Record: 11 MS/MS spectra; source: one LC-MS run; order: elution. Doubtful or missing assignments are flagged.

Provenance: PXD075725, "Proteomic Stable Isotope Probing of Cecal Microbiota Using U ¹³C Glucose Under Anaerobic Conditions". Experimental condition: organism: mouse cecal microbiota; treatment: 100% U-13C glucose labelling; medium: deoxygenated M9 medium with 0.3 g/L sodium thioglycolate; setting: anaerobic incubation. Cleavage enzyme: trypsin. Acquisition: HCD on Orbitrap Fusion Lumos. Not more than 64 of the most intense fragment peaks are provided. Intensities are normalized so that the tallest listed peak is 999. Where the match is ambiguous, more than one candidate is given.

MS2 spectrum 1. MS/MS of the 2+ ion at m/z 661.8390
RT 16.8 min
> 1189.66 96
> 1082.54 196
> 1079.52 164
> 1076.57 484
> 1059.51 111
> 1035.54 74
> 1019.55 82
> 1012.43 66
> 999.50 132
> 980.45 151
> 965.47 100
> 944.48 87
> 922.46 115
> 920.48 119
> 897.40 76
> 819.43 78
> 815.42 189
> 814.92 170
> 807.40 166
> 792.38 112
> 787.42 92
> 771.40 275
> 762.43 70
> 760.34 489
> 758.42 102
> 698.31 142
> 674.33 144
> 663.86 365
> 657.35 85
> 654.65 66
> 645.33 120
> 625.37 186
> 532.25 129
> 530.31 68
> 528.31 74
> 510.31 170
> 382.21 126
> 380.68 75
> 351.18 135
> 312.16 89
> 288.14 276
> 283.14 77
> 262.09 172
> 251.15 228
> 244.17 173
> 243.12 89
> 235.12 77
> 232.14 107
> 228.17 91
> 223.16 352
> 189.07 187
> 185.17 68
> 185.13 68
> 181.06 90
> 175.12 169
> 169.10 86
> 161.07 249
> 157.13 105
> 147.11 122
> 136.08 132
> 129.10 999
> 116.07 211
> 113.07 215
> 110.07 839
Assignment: GMVIC[Carbamidomethyl]HPGQVKP, probability 99%
Chemical formula: C57H95N17O15S2; Precursor error: -0.0 ppm; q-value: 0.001; Measured neutral mass: 1321.663 Da; Order not fixed by the main ion series: G1-M2, G8-Q9
Fragment ions: 110.07 [Imm-H]; 288.14 [b3]; 161.07 [a2]; 116.07 [y1]; 189.07 [b2]; 625.37 [y6]; 244.17 [y2]; 510.31 [internal PGQVK]; 1079.52 [b10]; 980.45 [b9]; 698.31 [b6]; 382.21 [internal PGQV]; 922.46 [y8]; 283.14 [internal PGQ]; 528.31 [y5]; 1035.54 [y9]; 762.43 [y7]

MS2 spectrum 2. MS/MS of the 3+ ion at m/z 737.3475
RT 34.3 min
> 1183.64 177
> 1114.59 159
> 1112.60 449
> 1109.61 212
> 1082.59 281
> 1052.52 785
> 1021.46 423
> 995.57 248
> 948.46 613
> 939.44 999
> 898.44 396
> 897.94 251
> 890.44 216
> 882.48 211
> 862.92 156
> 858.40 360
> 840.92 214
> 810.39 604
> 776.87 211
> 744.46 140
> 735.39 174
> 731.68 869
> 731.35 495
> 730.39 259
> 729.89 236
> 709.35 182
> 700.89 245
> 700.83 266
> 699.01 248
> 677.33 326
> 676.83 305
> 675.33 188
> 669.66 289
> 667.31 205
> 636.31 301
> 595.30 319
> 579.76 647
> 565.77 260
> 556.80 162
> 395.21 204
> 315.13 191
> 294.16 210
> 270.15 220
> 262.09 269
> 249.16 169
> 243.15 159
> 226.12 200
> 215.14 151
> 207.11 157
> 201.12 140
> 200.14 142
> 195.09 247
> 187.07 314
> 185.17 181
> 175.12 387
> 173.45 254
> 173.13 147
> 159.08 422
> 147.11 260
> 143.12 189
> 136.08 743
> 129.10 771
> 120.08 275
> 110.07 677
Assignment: not identified
Measured neutral mass: 2209.021 Da

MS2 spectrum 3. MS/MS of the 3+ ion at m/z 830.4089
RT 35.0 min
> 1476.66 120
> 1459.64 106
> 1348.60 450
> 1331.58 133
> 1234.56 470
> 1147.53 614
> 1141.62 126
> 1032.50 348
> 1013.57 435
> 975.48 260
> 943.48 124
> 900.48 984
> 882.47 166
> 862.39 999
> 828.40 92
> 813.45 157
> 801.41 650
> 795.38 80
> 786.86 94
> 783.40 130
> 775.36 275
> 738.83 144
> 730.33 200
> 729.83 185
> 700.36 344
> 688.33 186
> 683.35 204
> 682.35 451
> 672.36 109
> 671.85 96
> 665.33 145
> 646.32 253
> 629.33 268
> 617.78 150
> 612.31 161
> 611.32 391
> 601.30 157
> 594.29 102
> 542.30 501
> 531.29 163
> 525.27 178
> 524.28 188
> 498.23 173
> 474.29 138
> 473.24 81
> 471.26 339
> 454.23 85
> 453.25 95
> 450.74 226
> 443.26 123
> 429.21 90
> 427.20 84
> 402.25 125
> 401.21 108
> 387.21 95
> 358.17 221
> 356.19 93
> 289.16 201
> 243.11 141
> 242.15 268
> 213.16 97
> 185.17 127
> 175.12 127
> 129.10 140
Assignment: ASGKEQSIVIQNSN[Deamidated]GLSEDEINR, probability 99%
Chemical formula: C101H169N31O42; Precursor error: +0.3 ppm; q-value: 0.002; Measured neutral mass: 2488.205 Da; Order not fixed by the main ion series: A1-E5
Fragment ions: 862.39 [y7]; 900.48 [b9]; 801.41 [b8]; 1147.53 [y10]; 1234.56 [y11]; 1348.60 [y12]; 1013.57 [b10]; 1032.50 [y9]; 775.36 [y6]; 242.15 [internal IQ]; 975.48 [y8]; 646.32 [y5]; 450.74 [b9^2]; 289.16 [y2]; 730.33 [y13-17^2]; 688.33 [b7]; 729.83 [y13-18^2]; 882.47 [b9-18]; 531.29 [y4]; 601.30 [b6]; 617.78 [y11^2]; 738.83 [y13^2]; 243.11 [internal QN]; 1331.58 [y12-17]; 783.40 [b8-18]; 185.17 [internal IV-28]; 175.12 [y1]; 1141.62 [b11]; 402.25 [y3]; 1476.66 [y13]; 672.36 [b13^2+i]; 401.21 [b8^2]; 1459.64 [y13-17]; 213.16 [internal IV]; 671.85 [b13^2]; 786.86 [y14-17^2]; 356.19 [internal IQN]; 473.24 [b5]; 795.38 [y14^2]

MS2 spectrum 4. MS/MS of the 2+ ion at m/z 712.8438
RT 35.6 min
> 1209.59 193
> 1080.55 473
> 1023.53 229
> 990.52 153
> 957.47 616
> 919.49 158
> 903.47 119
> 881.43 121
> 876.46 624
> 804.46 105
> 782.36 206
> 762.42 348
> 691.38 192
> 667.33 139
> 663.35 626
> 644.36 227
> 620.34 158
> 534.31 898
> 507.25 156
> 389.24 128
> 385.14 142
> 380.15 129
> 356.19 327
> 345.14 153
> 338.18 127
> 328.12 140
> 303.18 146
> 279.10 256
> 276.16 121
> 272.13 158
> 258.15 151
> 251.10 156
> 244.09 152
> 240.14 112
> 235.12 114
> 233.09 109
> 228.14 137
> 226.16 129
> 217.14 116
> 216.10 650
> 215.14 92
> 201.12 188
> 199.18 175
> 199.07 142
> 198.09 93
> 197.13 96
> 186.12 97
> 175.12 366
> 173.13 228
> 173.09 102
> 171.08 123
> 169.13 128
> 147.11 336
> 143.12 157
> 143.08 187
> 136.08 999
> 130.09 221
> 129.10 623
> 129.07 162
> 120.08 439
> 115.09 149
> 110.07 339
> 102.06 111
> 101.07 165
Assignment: TNEGFNVQ[Deamidated]PVYR, probability 99%
Chemical formula: C63H93N17O21; Precursor error: -0.1 ppm; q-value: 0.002; Measured neutral mass: 1423.673 Da; Order not fixed by the main ion series: T1-N2, P9-V10
Fragment ions: 136.08 [Imm-Y]; 534.31 [y4]; 216.10 [b2]; 663.35 [y5]; 876.46 [y7]; 1080.55 [y9]; 120.08 [Imm-F]; 175.12 [y1]; 762.42 [y6]; 1023.53 [y8]; 1209.59 [y10]; 345.14 [b3]; 244.09 [internal NE]; 385.14 [b4-17]; 199.07 [b2-17]; 328.12 [b3-17]; 169.13 [internal PV-28]; 338.18 [y2]; 102.06 [Imm-E]; 197.13 [internal PV]; 198.09 [b2-18]

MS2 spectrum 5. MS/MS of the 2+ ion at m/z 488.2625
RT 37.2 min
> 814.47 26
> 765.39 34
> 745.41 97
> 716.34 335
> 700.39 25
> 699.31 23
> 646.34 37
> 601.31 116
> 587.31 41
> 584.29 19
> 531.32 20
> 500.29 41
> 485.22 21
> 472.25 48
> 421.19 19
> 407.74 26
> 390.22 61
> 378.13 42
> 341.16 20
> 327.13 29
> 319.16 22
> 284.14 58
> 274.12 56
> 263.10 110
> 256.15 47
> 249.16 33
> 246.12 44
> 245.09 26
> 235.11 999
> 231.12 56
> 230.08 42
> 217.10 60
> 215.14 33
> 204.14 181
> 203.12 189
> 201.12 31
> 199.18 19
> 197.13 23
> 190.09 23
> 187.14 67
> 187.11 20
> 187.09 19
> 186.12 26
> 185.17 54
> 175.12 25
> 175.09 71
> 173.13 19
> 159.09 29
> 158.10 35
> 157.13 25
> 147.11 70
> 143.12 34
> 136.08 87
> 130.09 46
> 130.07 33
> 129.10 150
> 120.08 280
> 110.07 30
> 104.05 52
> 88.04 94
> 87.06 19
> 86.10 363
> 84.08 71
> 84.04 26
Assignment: MVVDVLN[Deamidated]GK, probability 90%
Chemical formula: C42H74N10O14S; Precursor error: -0.2 ppm; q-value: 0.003; Measured neutral mass: 974.510 Da; Order not fixed by the main ion series: M1-V2, V5-L6
Fragment ions: 86.10 [Imm-L/I]; 203.12 [a2]; 204.14 [y2]; 129.10 [y1-18]; 745.41 [y7]; 88.04 [Imm-D]; 84.08 [Imm-K-17]; 147.11 [y1]; 231.12 [b2]; 104.05 [Imm-M]; 130.09 [y1-17]; 646.34 [y6]; 186.12 [y2-18]; 319.16 [y3]; 187.11 [y2-17]; 531.32 [y5]

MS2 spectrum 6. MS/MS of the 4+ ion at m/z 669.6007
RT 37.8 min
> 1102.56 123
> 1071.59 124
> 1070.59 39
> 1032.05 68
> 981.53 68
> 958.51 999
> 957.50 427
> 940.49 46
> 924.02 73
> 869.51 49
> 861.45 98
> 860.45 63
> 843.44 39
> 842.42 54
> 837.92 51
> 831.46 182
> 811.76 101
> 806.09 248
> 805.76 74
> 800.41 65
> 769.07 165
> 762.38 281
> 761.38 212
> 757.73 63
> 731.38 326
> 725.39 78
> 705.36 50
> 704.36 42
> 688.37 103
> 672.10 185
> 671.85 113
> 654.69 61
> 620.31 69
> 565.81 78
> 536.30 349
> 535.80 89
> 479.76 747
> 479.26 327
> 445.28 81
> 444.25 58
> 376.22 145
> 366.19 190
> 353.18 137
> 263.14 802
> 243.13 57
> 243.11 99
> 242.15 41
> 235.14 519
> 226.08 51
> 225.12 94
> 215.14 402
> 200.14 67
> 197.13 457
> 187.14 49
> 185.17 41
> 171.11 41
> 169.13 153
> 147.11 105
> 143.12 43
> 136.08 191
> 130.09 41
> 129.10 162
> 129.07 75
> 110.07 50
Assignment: EIQNQTN[Deamidated]GKPLVLHGGSGIPQEMVK, probability 85%; or something else, probability 15%
Chemical formula: C115H191N33O38S; Precursor error: -0.4 ppm; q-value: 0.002; Measured neutral mass: 2674.374 Da; Order not fixed by the main ion series: E1-I2, N4-Q5, G8-K9, P10-L13, G15-I19, P20-V24
Fragment ions: 215.14 [a2]; 731.38 [y6]; 366.19 [y6^2]; 831.46 [y16^2]; 769.07 [y22^3]; 129.10 [y1-18]; 353.18 [b3-18]; 1102.56 [y11]; 147.11 [y1]; 688.37 [y20^3]; 811.76 [y23^3]; 225.12 [b2-18]; 924.02 [y18^2]; 620.31 [y12^2]; 981.53 [y19^2]; 1032.05 [y20^2]; 654.69 [y19^3]; 243.13 [b2]; 110.07 [Imm-H]; 130.09 [y1-17]

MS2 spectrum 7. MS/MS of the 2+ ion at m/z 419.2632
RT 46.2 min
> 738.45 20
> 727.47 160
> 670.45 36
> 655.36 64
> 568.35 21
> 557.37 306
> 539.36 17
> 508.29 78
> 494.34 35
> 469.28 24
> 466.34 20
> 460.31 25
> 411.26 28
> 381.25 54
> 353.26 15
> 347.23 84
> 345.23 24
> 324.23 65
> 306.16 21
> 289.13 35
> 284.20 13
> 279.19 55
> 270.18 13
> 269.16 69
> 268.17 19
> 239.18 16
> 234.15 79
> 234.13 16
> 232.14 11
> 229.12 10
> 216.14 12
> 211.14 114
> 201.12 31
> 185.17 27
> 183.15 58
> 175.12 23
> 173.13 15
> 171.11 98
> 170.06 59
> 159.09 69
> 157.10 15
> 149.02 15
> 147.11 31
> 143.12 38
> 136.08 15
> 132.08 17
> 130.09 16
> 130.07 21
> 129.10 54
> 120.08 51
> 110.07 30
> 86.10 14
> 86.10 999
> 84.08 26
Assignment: VGLVTVHL, probability 60%; or something else, probability 40%
Measured neutral mass: 836.512 Da
Fragment ions: 86.10 [Imm-L/I]; 269.16 [y2]; 129.10 [a2]; 110.07 [Imm-H]; 469.28 [y4]; 568.35 [y5]; 738.45 [y7]; 157.10 [b2]; 270.18 [b3]

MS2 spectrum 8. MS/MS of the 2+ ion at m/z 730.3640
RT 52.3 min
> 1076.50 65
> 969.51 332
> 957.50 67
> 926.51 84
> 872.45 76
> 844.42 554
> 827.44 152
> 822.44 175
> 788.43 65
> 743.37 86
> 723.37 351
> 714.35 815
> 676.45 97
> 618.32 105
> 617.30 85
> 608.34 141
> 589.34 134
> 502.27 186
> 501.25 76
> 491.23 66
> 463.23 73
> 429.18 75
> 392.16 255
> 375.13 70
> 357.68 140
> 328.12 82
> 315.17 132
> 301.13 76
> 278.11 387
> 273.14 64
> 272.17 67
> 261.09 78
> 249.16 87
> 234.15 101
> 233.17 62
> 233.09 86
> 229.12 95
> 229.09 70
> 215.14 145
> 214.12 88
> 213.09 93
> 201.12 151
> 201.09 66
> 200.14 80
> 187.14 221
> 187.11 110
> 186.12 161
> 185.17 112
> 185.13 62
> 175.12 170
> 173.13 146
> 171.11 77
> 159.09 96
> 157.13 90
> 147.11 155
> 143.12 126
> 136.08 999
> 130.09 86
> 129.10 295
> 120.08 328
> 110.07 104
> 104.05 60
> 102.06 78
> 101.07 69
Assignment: YNNVFVN[Deamidated]GGFISK, probability 99%
Chemical formula: C68H98N16O20; Precursor error: -0.6 ppm; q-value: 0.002; Measured neutral mass: 1458.713 Da; Order not fixed by the main ion series: Y1-N2, G8-I11
Fragment ions: 136.08 [Imm-Y]; 278.11 [b2]; 723.37 [y7]; 969.51 [y9]; 120.08 [Imm-F]; 129.10 [y1-18]; 392.16 [b3]; 822.44 [y8]; 147.11 [y1]; 608.34 [y6]; 234.15 [y2]; 130.09 [y1-17]; 261.09 [b2-17]; 463.23 [a4]; 375.13 [b3-17]; 491.23 [b4]

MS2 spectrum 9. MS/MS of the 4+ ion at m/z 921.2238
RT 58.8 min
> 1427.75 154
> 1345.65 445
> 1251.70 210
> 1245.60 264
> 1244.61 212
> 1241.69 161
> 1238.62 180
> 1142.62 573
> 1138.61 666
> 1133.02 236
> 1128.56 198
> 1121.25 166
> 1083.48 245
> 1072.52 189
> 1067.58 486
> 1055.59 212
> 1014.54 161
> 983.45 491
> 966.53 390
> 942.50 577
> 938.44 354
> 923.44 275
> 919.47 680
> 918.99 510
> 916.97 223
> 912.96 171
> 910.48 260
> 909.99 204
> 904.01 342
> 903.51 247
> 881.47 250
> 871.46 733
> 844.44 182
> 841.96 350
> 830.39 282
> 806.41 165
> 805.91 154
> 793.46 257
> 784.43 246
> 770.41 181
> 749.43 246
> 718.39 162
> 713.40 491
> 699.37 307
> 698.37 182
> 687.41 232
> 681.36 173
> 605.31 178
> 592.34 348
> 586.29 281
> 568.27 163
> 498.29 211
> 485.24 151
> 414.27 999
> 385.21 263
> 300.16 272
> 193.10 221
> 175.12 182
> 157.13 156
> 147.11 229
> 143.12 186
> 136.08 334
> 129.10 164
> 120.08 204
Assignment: GYVGAETNKHIYQNDGQPLGIIYTDALYSPVKR with an M+1 precursor, probability 40%; or something else, probability 60%
Measured neutral mass: 3680.866 Da (M+1 peak)
Fragment ions: 713.40 [y12^2]; 938.44 [b17^2]; 904.01 [y16^2+i]; 136.08 [Imm-Y]; 903.51 [y16^2]; 749.43 [y6]; 193.10 [a2]; 1128.56 [b21^2]; 175.12 [y1]; 1121.25 [y30^3]

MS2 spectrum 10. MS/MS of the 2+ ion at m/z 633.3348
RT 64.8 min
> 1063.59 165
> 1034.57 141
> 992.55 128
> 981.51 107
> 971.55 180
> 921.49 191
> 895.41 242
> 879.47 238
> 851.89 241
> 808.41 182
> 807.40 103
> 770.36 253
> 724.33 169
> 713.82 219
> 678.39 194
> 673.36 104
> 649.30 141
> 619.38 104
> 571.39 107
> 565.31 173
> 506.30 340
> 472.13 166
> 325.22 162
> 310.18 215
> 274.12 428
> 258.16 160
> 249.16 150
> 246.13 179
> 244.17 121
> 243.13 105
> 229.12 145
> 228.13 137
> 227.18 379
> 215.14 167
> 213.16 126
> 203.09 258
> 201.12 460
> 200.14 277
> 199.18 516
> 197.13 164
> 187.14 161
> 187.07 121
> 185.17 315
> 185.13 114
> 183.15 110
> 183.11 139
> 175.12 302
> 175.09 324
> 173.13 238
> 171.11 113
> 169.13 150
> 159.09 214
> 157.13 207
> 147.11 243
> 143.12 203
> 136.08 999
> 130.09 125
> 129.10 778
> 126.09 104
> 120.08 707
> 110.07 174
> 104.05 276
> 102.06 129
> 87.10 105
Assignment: MAALMELPVKY, probability 99%
Chemical formula: C58H96N12O15S2; Precursor error: -0.7 ppm; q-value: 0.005; Measured neutral mass: 1264.655 Da; Order not fixed by the main ion series: M1-A2, M5-E6, P8-V9, K10-Y11
Fragment ions: 136.08 [Imm-Y]; 274.12 [b3]; 506.30 [y4]; 175.09 [a2]; 104.05 [Imm-M]; 203.09 [b2]; 879.47 [y7]; 310.18 [y2]; 246.13 [a3]; 1063.59 [y9]; 325.22 [internal PVK]; 102.06 [Imm-E]; 992.55 [y8]; 619.38 [y5]

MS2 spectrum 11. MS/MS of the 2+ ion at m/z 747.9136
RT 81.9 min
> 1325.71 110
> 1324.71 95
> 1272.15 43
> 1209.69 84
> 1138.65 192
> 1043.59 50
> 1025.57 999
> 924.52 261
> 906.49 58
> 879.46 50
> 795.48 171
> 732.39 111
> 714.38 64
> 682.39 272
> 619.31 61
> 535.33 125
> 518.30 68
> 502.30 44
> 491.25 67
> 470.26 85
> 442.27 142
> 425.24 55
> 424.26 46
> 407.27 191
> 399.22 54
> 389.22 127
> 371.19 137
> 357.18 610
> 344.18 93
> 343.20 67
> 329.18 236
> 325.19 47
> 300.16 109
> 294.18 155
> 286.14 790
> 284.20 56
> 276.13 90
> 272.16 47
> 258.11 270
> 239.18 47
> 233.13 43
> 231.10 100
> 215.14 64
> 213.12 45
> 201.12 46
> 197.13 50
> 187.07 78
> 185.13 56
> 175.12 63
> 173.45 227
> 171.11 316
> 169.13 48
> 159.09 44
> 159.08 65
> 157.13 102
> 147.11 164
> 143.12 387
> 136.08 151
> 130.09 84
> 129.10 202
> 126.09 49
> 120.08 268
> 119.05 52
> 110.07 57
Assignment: no confident match
Measured neutral mass: 1493.813 Da